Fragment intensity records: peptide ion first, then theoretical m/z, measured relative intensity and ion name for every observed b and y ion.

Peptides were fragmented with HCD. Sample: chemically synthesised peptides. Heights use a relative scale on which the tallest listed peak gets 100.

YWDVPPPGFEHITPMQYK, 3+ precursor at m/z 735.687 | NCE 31
    147.113 | 12 y1
    310.176 | 24 y2
    350.150 | 47 b2
    384.191 | 2 y6++
    438.235 | 5 y3
    465.177 | 100 b3
    509.263 | 2 y8++
    564.245 | 2 b4
    569.275 | 3 y4
    573.784 | 1 y9++
    647.318 | 1 y10++
    663.301 | 3 b11++
    666.328 | 20 y5
    675.829 | 2 y11++
    724.356 | 17 y12++
    767.376 | 13 y6
    770.367 | 2 b13++
    772.882 | 68 y13++
    821.408 | 44 y14++
    870.943 | 1 y15++
    880.460 | 10 y7
    912.425 | 1 b8
    928.456 | 1 y16++
    1017.519 | 4 y8
    1146.561 | 2 y9
    1293.630 | 3 y10
    1447.704 | 17 y12
    1544.757 | 11 y13

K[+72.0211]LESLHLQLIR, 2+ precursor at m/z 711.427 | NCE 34
    175.119 | 36 y1
    314.207 | 6 b2
    443.250 | 4 b3
    611.369 | 12 y10++
    780.425 | 57 b6
    893.509 | 100 b7
    1108.647 | 14 y9

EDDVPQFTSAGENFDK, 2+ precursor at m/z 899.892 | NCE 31
    147.113 | 32 y1
    245.077 | 2 b2
    262.140 | 11 y2
    360.104 | 100 b3
    459.172 | 5 b4
    523.251 | 25 y4
    558.254 | 9 y10++
    670.810 | 11 y12++
    684.284 | 1 b6
    709.315 | 18 y6
    720.344 | 3 y13++
    780.352 | 16 y7
    831.352 | 5 b7
    867.384 | 24 y8
    968.432 | 17 y9
    1115.500 | 15 y10
    1243.559 | 2 y11
    1340.612 | 32 y12

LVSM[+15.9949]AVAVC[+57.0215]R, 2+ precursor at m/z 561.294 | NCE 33
    175.119 | 100 y1
    213.160 | 38 b2
    947.469 | 28 b9

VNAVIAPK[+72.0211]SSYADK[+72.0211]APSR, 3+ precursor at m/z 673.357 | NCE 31
    175.119 | 100 y1
    180.106 | 6 y3++
    214.119 | 35 b2
    262.151 | 40 y2
    285.156 | 98 b3
    315.682 | 6 y5++
    359.204 | 52 y3
    373.196 | 21 y6++
    384.224 | 28 b4
    408.714 | 1 y7++
    430.241 | 42 y4
    476.777 | 2 b9++
    490.246 | 4 y8++
    497.308 | 4 b5
    533.762 | 10 y9++
    568.345 | 14 b6
    630.357 | 27 y5
    637.343 | 7 b12++
    665.398 | 2 b7
    677.336 | 25 y11++
    725.862 | 52 y12++
    745.384 | 42 y6
    761.381 | 19 y13++
    816.421 | 49 y7
    865.514 | 1 b8
    979.484 | 18 y8
    1066.516 | 17 y9
    1153.548 | 43 y10
    1450.717 | 4 y12

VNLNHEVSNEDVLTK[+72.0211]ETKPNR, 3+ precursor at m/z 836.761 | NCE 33
    175.119 | 53 y1
    214.119 | 32 b2
    327.203 | 9 b3
    386.215 | 69 y3
    472.762 | 19 y7++
    514.310 | 18 y4
    523.285 | 17 y8++
    578.305 | 17 b5
    579.828 | 17 y9++
    615.357 | 50 y5
    626.284 | 25 b11++
    707.347 | 29 b6
    744.400 | 53 y6
    806.416 | 37 b7
    851.934 | 13 y14++
    901.468 | 23 y15++
    944.516 | 57 y7
    1034.519 | 11 y17++
    1045.564 | 100 y8
    1136.533 | 10 b10
    1158.648 | 52 y9
    1251.560 | 35 b11
    1350.628 | 23 b12

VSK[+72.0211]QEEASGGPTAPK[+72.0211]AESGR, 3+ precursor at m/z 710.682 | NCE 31
    175.119 | 5 y1
    187.108 | 4 b2
    232.140 | 3 y2
    258.145 | 3 b4++
    319.172 | 6 y3
    387.224 | 6 b3
    408.714 | 42 y7++
    422.706 | 1 b7++
    444.233 | 8 y8++
    448.215 | 6 y4
    466.222 | 2 b8++
    494.733 | 1 b9++
    515.282 | 5 b4
    519.252 | 9 y5
    523.243 | 2 b10++
    543.283 | 11 y10++
    571.770 | 1 b11++
    622.294 | 1 b12++
    643.820 | 1 y13++
    644.325 | 6 b5
    679.339 | 4 y14++
    719.368 | 4 y6
    743.860 | 1 y15++
    773.368 | 4 b6
    806.397 | 1 b15++
    808.382 | 1 y16++
    816.421 | 100 y7
    844.405 | 3 b7
    872.411 | 1 y17++
    887.458 | 15 y8
    906.437 | 1 b17++
    931.437 | 1 b8
    988.506 | 7 y9
    1045.480 | 6 b10
    1085.559 | 7 y10
    1142.580 | 1 y11
    1199.601 | 1 y12
    1243.580 | 1 b12
    1286.634 | 1 y13
    1314.617 | 1 b13
    1357.671 | 1 y14
    1611.786 | 1 b15

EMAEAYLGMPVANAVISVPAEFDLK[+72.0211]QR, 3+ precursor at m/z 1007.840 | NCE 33
    175.119 | 24 y1
    261.090 | 5 b2
    332.127 | 5 b3
    588.306 | 7 y9++
    616.378 | 13 y4
    731.405 | 6 y5
    808.355 | 7 b7
    878.473 | 7 y6
    1078.553 | 7 y8
    1175.605 | 100 y9
    1361.706 | 14 y11
    1474.790 | 10 y12

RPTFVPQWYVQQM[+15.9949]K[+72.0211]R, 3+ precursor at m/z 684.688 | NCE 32
    175.119 | 38 y1
    301.176 | 3 b5++
    325.668 | 5 y4++
    355.209 | 3 b3
    375.235 | 11 y2
    389.697 | 11 y5++
    413.732 | 8 b7++
    439.232 | 6 y6++
    502.277 | 13 b4
    506.772 | 12 b8++
    520.763 | 1 y7++
    522.270 | 23 y3
    588.303 | 22 b9++
    601.346 | 95 b5
    637.838 | 1 b10++
    650.329 | 37 y4
    701.867 | 2 b11++
    726.359 | 5 y10++
    778.388 | 55 y5
    826.457 | 100 b7
    839.414 | 2 b13++
    877.456 | 41 y6
    1012.536 | 36 b8
    1040.519 | 26 y7
    1175.600 | 21 b9
    1226.599 | 11 y8
    1274.668 | 8 b10
    1354.657 | 1 y9
    1402.727 | 3 b11